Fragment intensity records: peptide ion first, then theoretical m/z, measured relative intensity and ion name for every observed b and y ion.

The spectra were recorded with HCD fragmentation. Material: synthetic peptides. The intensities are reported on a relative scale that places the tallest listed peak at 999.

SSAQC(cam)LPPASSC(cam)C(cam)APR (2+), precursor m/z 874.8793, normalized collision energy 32
175.071 10 b2+
272.172 20 y2+
374.167 30 b4+
503.216 40 y9++
534.198 30 b5+
551.742 140 y10++
647.282 20 b6+
750.302 20 y6+
837.334 40 y7+
908.371 20 y8+
1005.424 120 y9+
1102.477 999 y10+
1215.561 80 y11+
1375.592 60 y12+

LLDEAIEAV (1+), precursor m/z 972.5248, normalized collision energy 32
118.086 41 y1+
189.123 27 y2+
227.175 178 b2+
318.166 27 y3+
342.202 410 b3+
471.245 246 b4+
542.282 999 b5+
655.366 164 b6+
784.409 68 b7+
855.446 41 b8+

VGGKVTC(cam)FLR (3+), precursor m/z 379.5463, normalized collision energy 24
157.097 30 b2+
175.119 50 y1+
288.203 30 y2+
342.214 160 b4+
435.271 60 y3+
462.260 80 y7++
490.771 100 y8++
519.282 999 y9++
595.302 90 y4+
696.350 380 y5+
795.418 260 y6+

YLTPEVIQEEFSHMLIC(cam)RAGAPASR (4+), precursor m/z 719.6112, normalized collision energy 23
277.155 386 b2+
378.202 240 b3+
586.322 13 y11++
644.645 13 y17+++
651.842 27 y12++
687.332 27 y18+++
703.366 13 b6+
720.372 919 y13++
725.026 67 y19+++
758.049 53 y20+++
763.888 13 y14++
801.063 40 y21+++
816.450 13 b7+
833.414 999 y22+++
837.422 13 y15++
867.097 666 y23+++
901.943 13 y16++
904.791 27 y24+++
966.464 27 y17++
1030.494 40 y18++
1087.036 27 y19++

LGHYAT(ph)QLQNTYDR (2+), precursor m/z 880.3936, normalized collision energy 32
175.119 280 y1+
308.172 999 b3+
453.209 100 y3+
471.235 290 b4+
542.272 240 b5+
554.257 130 y4+
668.300 230 y5+
795.341 120 y12++
796.358 310 y6+
823.852 40 y13++
851.345 50 b7+
909.442 370 y7+
964.429 30 b8+
1037.501 410 y8+
1218.515 40 y9+
1289.552 50 y10+
1452.615 70 y11+

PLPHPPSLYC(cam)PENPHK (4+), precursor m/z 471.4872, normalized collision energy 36
147.113 235 y1+
211.144 408 b2+
223.132 20 b4++
284.172 438 y2+
308.197 31 b3+
361.185 184 y6++
363.700 255 b7++
381.224 754 y3+
420.242 173 b8++
441.200 31 y7++
445.256 326 b4+
495.267 214 y4+
501.774 31 b9++
542.309 61 b5+
581.789 20 b10++
624.310 173 y5+
671.316 31 y11++
719.843 92 y12++
721.363 999 y6+
726.393 184 b7+
839.477 581 b8+
881.393 163 y7+
1002.541 143 b9+
1044.457 61 y8+

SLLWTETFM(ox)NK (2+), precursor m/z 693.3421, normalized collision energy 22
147.113 30 y1+
201.123 569 b2+
261.156 80 y2+
314.207 569 b3+
408.191 90 y3+
500.287 270 b4+
536.742 260 y8++
555.260 130 y4+
593.284 529 y9++
601.334 90 b5+
649.826 30 y10++
656.307 210 y5+
730.377 50 b6+
785.350 320 y6+
831.425 30 b7+
886.398 999 y7+
1072.477 839 y8+
1125.529 20 b9+
1185.561 250 y9+
1239.571 10 b10+

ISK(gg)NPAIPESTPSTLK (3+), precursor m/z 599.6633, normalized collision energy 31
147.113 50 y1+
201.123 40 b2+
260.197 10 y2+
327.682 30 b5++
361.245 10 y3+
363.201 170 b6++
419.743 10 b7++
443.261 30 b3+
480.256 919 y9++
536.798 30 y10++
545.329 230 y5+
557.304 90 b4+
646.377 40 y6+
654.357 10 b5+
725.394 559 b6+
733.409 320 y7+
838.478 210 b7+
842.449 10 y15++
862.452 180 y8+
959.504 999 y9+
1072.589 40 y10+

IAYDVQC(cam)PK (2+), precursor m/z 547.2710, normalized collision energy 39
147.113 210 y1+
185.128 589 b2+
244.166 949 y2+
404.196 999 y3+
463.219 20 b4+
532.255 320 y4+
631.323 569 y5+
746.350 669 y6+
909.413 460 y7+
980.451 340 y8+

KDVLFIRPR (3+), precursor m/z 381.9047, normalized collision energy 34
175.119 310 y1+
244.129 10 b2+
271.182 30 y4++
272.172 100 y2+
344.716 100 y5++
401.258 250 y6++
428.273 30 y3+
450.793 480 y7++
456.282 20 b4+
508.306 999 y8++
541.357 50 y4+
688.425 70 y5+
801.509 40 y6+

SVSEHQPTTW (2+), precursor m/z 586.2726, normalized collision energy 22
187.108 320 b2+
205.097 949 y1+
274.140 30 b3+
306.145 659 y2+
407.193 20 y3+
433.704 60 b8++
484.228 90 b9++
493.222 170 y8++
504.245 180 y4+
540.241 60 b5+
632.304 40 y5+
668.300 340 b6+
765.353 40 b7+
769.363 40 y6+
866.400 619 b8+
898.405 40 y7+
967.448 999 b9+
985.437 699 y8+

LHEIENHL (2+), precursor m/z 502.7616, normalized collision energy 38
132.102 539 y1+
251.150 999 b2+
269.161 380 y2+
380.193 370 b3+
383.204 150 y3+
446.220 130 y7++
512.246 180 y4+
622.320 120 b5+
736.362 140 b6+
754.373 130 y6+

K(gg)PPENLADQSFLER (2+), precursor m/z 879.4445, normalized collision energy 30
175.119 50 y1+
304.162 20 y2+
340.198 170 b2+
417.246 10 y3+
564.314 20 y4+
566.293 30 b4+
651.346 30 y5+
680.336 20 b5+
709.849 130 y12++
758.376 999 y13++
779.405 130 y6+
793.420 30 b6+
864.457 10 b7+
894.432 70 y7+
965.469 120 y8+
979.484 20 b8+
1078.553 60 y9+
1192.596 90 y10+
1321.638 30 y11+
1418.691 370 y12+
1515.744 50 y13+

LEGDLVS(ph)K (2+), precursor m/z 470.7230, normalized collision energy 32
147.113 120 y1+
243.134 999 b2+
300.155 40 b3+
314.111 220 y2+
415.182 110 b4+
526.264 70 y4+
641.291 20 y5+
698.312 410 y6+
827.355 100 y7+